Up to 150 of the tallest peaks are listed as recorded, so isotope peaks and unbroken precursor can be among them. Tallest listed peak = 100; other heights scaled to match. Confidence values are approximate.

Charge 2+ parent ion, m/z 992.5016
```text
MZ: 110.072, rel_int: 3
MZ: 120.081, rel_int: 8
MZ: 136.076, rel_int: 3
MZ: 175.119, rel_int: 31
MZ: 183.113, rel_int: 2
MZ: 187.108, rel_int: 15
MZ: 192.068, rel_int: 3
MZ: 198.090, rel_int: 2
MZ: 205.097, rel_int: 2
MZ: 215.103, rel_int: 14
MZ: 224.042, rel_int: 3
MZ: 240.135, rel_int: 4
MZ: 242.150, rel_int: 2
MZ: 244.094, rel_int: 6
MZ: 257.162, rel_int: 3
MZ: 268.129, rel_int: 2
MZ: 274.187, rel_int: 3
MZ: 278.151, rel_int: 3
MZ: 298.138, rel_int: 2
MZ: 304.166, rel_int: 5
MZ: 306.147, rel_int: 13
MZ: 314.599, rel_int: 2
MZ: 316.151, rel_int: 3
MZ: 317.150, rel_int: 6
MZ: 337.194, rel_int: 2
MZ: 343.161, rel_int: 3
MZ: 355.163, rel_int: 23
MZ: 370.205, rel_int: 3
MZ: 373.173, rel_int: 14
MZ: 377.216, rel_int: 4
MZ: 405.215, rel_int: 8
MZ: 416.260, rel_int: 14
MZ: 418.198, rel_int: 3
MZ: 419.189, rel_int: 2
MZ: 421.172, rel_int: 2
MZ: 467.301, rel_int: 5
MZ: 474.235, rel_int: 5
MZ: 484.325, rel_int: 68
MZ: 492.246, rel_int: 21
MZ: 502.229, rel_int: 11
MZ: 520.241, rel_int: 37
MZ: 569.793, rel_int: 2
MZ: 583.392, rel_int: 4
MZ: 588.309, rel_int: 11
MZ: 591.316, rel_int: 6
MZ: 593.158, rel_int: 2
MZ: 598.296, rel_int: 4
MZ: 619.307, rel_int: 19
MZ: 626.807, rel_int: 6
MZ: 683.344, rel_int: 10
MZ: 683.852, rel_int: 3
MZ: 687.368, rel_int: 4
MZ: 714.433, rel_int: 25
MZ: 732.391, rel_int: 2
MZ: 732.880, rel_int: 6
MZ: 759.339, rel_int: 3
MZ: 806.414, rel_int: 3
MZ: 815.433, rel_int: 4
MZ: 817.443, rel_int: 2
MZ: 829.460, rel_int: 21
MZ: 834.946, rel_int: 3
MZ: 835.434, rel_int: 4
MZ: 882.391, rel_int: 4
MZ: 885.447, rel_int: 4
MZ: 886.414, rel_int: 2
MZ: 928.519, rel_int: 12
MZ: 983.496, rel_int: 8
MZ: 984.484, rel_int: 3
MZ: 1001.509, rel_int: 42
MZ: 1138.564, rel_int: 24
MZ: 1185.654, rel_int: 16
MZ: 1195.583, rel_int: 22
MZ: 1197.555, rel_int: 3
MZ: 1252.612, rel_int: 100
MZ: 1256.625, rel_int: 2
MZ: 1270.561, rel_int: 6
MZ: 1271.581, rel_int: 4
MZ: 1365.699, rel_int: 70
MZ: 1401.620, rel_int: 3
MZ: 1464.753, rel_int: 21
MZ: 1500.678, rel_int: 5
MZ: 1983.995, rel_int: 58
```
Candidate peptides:
  DVTGFVLGGHGDDMVPLVR: 0.99
PTMs: none
Molecular formula: C87H138N24O27S
Precursor error: +0.1 ppm
Matched intensity: 84%
Bond coverage: 15 of 18
Protein match: Malate dehydrogenase (mdh, P49814)
Position in protein: 171-189
Observed mass: 1982.989 Da
Fragment ions: {"110.072": "Imm-H", "120.081": "Imm-F", "175.119": "y1", "187.108": "a2", "205.097": "internal GF", "215.103": "b2", "257.162": "y2-NH3", "274.187": "y2", "298.138": "b3-H2O", "304.166": "internal GFV", "306.147": "internal TGF", "316.151": "b3", "355.163": "b4-H2O", "373.173": "b4", "405.215": "internal VTGF", "467.301": "y4-NH3", "484.325": "y4", "492.246": "b10++", "502.229": "b5-H2O", "520.241": "b5", "569.793": "y10++", "583.392": "y5", "591.316": "a6", "598.296": "y11++", "619.307": "b6", "626.807": "y12++", "683.344": "y13++", "683.852": "y13++ 13C", "714.433": "y6", "732.391": "b7", "732.880": "y14++", "806.414": "y15++", "829.460": "y7", "834.946": "y16++", "885.447": "y17++", "983.496": "b10", "984.484": "y9-NH3", "1001.509": "y9", "1138.564": "y10", "1195.583": "y11", "1252.612": "y12", "1270.561": "b13", "1365.699": "y13", "1401.620": "b14", "1464.753": "y14", "1500.678": "b15", "1983.995": "precursor"}

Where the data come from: Sample organism: Bacillus subtilis subsp. subtilis str. 168. Sample conditions: strain: 168. The proteins had been digested by trypsin. The mass spectrometer was Q Exactive.